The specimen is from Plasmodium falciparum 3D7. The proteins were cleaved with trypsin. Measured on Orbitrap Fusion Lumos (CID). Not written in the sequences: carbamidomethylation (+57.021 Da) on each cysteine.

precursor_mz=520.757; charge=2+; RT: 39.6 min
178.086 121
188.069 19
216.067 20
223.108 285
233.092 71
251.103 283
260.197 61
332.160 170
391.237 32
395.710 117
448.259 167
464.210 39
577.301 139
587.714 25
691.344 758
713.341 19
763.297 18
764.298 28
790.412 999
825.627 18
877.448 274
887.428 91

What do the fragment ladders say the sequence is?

Precursor: m/z 520.757; charge: 2+; neutral mass: 1039.499 Da.

y series, read from the C-terminus, starting from water plus a proton (19.018):
y2 260.197: +241.179 = perhaps K + L/I (order unknown)
y3 391.237: +131.040 = M
y4 448.259: +57.022 = G
y5 577.301: +129.042 = E
y6 691.344: +114.043 = N
y7 790.412: +99.068 = V
y8 877.448: +87.036 = S
How far from the last y ion to MH+? 163.06 = Y

From the N-terminus, the b series, with one proton (1.007) as its origin:
b2 251.103: +250.096 = perhaps S + Y (order unknown)
b4 464.210: +213.107 = perhaps G + R, or N + V (order unknown)

Reading, N- to C-terminus: YSVNEGM[gap 241.179] (unresolved stretches are given as masses).

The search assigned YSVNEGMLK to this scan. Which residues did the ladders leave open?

LK weighs 241.179, for the gap of 241.179.
The whole peptide comes to 1039.501 Da, against 1039.499 measured.

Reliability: 99%
Annotation: y7 (790.41), y6 (691.34), a2 (223.11), b2 (251.10), y8 (877.45), b3-H2O (332.16), y4 (448.26), y5 (577.30), y7(2+) (395.71), b2-H2O (233.09), y2 (260.20), b4 (464.21), y3 (391.24), b7-NH3 (764.30)